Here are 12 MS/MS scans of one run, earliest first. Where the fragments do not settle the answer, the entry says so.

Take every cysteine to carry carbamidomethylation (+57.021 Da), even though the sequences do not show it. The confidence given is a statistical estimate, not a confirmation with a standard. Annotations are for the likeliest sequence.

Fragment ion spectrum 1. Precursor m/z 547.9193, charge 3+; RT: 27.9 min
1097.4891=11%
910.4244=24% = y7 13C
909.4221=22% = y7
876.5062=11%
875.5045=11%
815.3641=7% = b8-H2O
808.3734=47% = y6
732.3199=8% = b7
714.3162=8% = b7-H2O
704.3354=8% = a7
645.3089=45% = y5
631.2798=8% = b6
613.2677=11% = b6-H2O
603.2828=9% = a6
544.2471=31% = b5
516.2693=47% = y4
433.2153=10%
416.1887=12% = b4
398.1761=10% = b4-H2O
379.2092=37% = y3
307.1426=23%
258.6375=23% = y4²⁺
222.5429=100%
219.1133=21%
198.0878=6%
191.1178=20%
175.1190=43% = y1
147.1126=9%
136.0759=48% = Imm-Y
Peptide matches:
1) RDGSQSTTYEHGFR with an M+1 precursor | 99%
Theoretical neutral mass: 1639.7339 Da | Bond coverage: 9 of 13 | Protein: Transmembrane 9 superfamily member (KK1_000523, A0A151SHU0)

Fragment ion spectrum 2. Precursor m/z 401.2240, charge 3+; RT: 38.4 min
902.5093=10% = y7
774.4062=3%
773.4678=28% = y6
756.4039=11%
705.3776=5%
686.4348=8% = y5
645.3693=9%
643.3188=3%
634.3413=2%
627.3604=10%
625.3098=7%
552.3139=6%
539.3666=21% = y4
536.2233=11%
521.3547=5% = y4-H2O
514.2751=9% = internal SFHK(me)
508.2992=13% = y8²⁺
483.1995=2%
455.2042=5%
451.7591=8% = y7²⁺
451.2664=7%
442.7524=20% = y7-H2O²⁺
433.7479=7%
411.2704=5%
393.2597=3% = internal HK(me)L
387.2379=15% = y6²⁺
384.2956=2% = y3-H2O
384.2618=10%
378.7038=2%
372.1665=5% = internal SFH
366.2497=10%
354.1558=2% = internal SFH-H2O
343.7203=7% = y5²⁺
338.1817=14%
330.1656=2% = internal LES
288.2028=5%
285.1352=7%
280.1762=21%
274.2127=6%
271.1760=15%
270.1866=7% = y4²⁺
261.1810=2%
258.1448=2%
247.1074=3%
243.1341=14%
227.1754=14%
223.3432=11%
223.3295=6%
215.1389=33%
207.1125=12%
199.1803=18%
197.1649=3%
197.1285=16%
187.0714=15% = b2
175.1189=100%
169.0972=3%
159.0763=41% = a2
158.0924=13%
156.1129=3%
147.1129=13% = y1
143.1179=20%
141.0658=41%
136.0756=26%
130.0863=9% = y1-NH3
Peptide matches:
1) GELESFHK(me)LK | 50%
2) GELESFHKLK(me) | 15%
3) something unlisted | 35%
Localization is not certain.

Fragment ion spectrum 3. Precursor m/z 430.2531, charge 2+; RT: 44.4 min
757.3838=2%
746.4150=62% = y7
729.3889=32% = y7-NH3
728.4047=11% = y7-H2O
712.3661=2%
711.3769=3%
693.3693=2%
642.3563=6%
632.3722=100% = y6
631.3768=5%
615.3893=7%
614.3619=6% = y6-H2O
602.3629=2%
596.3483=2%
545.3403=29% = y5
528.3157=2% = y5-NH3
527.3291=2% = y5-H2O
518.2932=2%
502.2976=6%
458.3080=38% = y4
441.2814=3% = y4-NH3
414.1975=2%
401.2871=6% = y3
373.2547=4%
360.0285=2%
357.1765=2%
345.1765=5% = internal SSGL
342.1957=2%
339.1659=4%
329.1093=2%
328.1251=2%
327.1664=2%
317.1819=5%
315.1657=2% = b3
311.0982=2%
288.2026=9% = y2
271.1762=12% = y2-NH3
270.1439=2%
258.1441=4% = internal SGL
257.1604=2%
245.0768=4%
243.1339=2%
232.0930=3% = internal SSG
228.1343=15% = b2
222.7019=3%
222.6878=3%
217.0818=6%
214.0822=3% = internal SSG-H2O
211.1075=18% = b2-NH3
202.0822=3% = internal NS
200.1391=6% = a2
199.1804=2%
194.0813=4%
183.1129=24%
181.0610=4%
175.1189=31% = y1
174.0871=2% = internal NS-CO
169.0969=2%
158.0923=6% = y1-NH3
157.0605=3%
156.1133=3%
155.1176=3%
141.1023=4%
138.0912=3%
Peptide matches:
1) LNSSGLLR | 99%
Theoretical neutral mass: 858.4923 Da | Bond coverage: 7 of 7 | Protein: Succinate-semialdehyde dehydrogenase (KK1_014481, A0A151SW95)

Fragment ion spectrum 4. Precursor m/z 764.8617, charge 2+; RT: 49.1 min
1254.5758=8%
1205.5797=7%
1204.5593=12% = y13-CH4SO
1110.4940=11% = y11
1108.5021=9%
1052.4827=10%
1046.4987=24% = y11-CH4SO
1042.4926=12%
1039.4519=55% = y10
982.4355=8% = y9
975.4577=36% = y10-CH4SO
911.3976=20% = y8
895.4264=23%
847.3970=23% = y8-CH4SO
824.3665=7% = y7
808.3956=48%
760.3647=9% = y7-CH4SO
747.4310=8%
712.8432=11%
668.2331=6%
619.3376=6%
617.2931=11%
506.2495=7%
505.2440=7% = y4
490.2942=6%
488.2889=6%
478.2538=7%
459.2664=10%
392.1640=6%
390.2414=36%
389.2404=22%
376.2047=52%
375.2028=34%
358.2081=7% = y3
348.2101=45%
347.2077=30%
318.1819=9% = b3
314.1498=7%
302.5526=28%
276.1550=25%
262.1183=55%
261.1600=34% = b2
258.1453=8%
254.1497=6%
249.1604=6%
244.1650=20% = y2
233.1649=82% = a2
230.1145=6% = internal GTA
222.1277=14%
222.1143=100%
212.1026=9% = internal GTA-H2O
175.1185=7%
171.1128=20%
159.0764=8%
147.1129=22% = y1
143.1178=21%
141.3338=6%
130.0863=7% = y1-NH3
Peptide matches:
1) FLGTAGASSTMM(ox)NPK | 90%
2) FLGTAGASSTM(ox)MNPK | 5%
Localization is not certain.
Theoretical neutral mass: 1527.7062 Da | Bond coverage: 11 of 14 | Protein: 97 kDa heat shock protein (KK1_031484, A0A151RWH6)

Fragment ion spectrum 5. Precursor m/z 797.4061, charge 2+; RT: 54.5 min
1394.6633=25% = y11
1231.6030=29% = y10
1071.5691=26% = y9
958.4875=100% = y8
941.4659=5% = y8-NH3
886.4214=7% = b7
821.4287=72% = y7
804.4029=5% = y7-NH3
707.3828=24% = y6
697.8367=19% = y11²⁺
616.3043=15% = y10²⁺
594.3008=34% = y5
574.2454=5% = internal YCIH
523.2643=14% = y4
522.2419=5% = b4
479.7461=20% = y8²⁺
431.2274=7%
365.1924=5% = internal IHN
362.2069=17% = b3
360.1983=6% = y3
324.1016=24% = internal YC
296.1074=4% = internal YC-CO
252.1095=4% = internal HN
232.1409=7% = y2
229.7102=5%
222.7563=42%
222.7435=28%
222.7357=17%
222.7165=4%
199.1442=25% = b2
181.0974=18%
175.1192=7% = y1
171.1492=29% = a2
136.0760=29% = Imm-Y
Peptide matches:
1) VVYCIHNIAYQGR with an M+1 precursor | 99%
Theoretical neutral mass: 1591.7929 Da | Bond coverage: 11 of 12 | Protein: Granule-bound starch synthase 1, chloroplastic/amyloplastic (KK1_002097, A0A151SMA7)

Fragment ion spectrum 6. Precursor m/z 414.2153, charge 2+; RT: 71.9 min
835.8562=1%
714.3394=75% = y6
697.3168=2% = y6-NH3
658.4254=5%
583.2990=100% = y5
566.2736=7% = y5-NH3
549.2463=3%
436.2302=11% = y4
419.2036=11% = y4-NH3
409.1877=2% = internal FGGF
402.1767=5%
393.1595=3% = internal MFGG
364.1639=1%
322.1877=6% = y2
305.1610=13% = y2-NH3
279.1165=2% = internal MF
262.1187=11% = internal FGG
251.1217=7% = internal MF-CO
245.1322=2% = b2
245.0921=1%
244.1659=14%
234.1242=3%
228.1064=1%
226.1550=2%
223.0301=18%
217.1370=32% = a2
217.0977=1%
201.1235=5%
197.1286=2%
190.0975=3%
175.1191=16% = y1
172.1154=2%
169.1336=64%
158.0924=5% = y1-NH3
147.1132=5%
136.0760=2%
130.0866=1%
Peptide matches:
1) LMFGGFR | 99%
Theoretical neutral mass: 826.4160 Da | Bond coverage: 5 of 6 | Protein: Uncharacterized protein (KK1_001457, A0A151SK99)

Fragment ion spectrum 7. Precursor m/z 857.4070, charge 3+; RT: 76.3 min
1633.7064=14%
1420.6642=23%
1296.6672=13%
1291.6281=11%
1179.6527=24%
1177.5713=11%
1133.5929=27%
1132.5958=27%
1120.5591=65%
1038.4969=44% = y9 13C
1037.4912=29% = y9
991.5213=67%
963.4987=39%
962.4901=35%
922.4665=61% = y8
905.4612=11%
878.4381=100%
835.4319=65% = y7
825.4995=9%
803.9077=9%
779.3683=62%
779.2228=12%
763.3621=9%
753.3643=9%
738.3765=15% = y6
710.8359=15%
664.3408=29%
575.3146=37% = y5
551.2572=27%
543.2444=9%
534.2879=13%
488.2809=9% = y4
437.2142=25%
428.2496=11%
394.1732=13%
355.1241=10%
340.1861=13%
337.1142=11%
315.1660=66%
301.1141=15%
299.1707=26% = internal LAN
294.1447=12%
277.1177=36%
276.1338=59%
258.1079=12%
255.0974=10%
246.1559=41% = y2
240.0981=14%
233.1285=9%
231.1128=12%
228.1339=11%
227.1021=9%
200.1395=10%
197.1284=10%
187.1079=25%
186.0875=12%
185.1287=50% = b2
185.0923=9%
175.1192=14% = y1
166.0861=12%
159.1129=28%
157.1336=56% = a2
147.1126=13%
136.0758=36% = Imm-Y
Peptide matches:
1) ALANLASSHAMDSNFDSPYSLEAR with an M+3 precursor | 85%
2) something unlisted | 15%
Theoretical neutral mass: 2566.1758 Da | Bond coverage: 9 of 23 | Protein: Protein phosphatase (KK1_020428, A0A151UAD5)

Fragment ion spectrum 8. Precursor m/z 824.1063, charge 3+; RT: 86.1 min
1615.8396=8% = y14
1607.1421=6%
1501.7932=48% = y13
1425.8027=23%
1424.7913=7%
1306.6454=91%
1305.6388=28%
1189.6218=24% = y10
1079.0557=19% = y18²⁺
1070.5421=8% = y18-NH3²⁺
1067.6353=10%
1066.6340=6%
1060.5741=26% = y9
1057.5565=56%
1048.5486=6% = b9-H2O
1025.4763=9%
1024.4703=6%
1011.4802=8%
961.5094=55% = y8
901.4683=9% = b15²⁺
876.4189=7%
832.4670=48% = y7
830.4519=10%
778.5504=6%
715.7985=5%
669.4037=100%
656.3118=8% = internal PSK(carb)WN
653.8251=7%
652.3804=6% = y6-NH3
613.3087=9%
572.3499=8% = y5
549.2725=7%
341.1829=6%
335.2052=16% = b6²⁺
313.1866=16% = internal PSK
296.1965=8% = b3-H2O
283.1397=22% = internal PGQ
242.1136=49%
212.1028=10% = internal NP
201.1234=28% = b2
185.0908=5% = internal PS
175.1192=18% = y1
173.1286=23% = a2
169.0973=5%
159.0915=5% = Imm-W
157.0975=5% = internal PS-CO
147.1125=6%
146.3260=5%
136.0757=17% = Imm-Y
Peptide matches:
1) LSIPSK(carb)WNPSKEVEYPGQVLR | 90%
Theoretical neutral mass: 2469.3016 Da | Bond coverage: 12 of 20 | Protein: 23 kDa subunit of oxygen evolving system of photosystem II (KK1_035549, A0A151RKE1)

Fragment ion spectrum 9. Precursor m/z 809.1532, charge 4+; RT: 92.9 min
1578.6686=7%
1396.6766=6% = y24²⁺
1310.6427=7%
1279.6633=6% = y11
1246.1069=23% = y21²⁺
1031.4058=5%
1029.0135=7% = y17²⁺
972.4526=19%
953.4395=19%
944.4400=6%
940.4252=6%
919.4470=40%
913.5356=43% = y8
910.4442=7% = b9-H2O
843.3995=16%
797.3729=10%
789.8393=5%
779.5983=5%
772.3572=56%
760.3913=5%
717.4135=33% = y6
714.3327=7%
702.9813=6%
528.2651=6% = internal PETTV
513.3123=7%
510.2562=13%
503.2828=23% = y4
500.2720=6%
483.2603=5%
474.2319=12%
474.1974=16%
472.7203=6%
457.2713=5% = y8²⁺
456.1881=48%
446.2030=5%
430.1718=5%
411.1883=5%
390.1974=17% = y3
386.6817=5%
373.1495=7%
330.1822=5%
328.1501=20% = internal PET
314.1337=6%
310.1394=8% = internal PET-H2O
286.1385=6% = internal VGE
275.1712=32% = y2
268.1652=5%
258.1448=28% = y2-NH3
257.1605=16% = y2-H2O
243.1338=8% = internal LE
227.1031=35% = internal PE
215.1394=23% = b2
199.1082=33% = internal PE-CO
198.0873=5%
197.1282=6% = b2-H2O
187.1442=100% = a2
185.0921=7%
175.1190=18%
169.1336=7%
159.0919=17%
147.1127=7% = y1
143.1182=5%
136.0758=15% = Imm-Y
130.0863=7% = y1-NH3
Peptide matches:
1) TIPETTVGETFLEEYKN(deam)HNDPVTIIDQK with an M+1 precursor | 80%
2) TIPETTVGETFLEEYKNHN(deam)DPVTIIDQK with an M+1 precursor | 10%
Protein: Galactokinase (KK1_000240, A0A151SH14)

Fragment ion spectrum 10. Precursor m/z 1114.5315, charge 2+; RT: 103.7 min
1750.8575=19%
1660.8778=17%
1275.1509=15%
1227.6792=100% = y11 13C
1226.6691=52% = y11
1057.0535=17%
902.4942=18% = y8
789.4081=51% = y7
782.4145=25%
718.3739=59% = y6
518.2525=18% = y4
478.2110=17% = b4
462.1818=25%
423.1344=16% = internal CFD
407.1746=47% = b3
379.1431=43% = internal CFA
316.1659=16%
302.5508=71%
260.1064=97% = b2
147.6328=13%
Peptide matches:
1) VCFATCFDPNILASLQENK with an M+1 precursor | 90%
Theoretical neutral mass: 2226.0449 Da | Bond coverage: 8 of 18 | Protein: Uncharacterized protein (KK1_033808, A0A151RQ57)

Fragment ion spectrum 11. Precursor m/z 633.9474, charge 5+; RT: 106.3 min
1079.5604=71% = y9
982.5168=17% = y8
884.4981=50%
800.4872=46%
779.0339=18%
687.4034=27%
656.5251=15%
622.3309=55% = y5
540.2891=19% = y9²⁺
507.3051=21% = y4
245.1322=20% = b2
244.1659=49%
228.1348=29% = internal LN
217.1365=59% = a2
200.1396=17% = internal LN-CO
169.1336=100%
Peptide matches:
1) LMLNLVDDLQHNKPLILNPNFVDGFKR with an M+2 precursor | 45%
2) LMLNLVDDLQHN(deam)KPLILNPNFVDGFKR with an M+1 precursor | 5%
3) LMLN(deam)LVDDLQHNKPLILNPNFVDGFKR with an M+1 precursor | 5%
4) something unlisted | 45%
Either deamidation, or the instrument picked a heavier isotope.

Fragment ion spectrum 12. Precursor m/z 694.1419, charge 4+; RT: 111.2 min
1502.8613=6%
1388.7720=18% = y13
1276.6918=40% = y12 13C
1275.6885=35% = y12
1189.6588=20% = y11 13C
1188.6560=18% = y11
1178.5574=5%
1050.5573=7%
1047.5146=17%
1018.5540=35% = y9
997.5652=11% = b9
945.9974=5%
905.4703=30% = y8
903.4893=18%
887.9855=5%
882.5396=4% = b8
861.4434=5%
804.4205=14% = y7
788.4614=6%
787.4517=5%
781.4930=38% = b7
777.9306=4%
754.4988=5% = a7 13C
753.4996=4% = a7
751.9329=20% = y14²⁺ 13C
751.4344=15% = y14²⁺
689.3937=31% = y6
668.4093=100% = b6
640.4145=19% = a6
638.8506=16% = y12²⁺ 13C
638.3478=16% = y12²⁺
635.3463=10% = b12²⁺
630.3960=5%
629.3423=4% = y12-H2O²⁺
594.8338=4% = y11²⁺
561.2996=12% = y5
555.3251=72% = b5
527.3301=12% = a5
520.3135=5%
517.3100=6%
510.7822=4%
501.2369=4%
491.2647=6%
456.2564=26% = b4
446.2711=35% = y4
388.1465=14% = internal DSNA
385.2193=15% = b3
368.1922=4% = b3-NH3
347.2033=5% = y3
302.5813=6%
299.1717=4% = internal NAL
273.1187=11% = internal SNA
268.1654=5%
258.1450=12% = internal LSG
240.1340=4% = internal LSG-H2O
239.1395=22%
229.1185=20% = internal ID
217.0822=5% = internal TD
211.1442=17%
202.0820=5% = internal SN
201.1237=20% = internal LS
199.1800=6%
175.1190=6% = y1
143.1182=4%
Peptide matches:
1) RIDAVLLTDSNALLSGILTDKDVATR with an M+3 precursor | 99%
Theoretical neutral mass: 2769.5236 Da | Bond coverage: 19 of 25 | Protein: CBS domain-containing protein CBSCBSPB3 (KK1_016397, A0A151T4A0)

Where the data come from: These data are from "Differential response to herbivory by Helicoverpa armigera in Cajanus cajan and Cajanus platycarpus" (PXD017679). The material is from Cajanus cajan. Leaf protein extraction, FASP digestion with trypsin, C18 stage-tip cleanup, LC-MS/MS on Q Exactive HF. Sample conditions: material: leaf. Proteins were subjected to digestion with trypsin. Analysis was carried out on Q Exactive HF.